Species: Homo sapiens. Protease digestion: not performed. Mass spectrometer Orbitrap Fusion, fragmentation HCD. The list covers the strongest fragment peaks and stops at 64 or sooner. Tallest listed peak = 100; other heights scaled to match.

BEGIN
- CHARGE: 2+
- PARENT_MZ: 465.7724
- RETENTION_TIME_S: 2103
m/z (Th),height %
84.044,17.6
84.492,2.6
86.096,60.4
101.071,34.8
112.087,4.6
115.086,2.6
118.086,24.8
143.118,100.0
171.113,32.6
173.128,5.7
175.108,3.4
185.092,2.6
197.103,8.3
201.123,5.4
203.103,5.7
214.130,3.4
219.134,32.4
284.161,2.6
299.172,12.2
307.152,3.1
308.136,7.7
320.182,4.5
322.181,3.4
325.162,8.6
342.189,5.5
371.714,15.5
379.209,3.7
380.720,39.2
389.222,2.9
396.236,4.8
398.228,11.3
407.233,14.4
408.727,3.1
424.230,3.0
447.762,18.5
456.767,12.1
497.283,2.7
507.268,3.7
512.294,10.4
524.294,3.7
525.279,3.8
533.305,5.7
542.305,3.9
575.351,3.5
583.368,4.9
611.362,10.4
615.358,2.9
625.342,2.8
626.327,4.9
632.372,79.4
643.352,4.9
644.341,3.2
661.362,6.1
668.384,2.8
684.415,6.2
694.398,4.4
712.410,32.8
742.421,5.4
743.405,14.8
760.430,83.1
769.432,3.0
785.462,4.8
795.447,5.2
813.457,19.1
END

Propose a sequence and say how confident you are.
GLQGRVTTV, probability 99%

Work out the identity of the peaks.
{"immonium Q-NH3": 84.04, "immonium L/I": 86.10, "immonium Q": 101.07, "immonium R-NH3": 112.09, "y1": 118.09, "a2": 143.12, "b2": 171.11, "internal TT-CO": 175.11, "internal TT-H2O": 185.09, "y2-H2O": 201.12, "internal TT": 203.10, "internal GR": 214.13, "y2": 219.13, "b3": 299.17, "y3": 320.18, "internal QGR": 342.19, "y7-H2O++": 371.71, "y7++": 380.72, "b8-H2O++": 398.23, "b8++": 407.23, "precursor-H2O++": 456.77, "b5": 512.29, "y5": 575.35, "a6": 583.37, "b6": 611.36, "y6": 632.37, "a7": 684.42, "b7-H2O": 694.40, "b7": 712.41, "y7-H2O": 742.42, "y7-NH3": 743.41, "y7": 760.43, "a8": 785.46, "b8-H2O": 795.45, "b8": 813.46}

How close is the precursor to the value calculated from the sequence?
Theoretical m/z 465.7720; mass error +0.9 ppm.

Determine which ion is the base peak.
At m/z 143.118: a2, corresponding to the first 2 residues (GL), charge 1+, minus CO.

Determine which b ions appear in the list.
b2, b3, b5, b6, b7 and b8.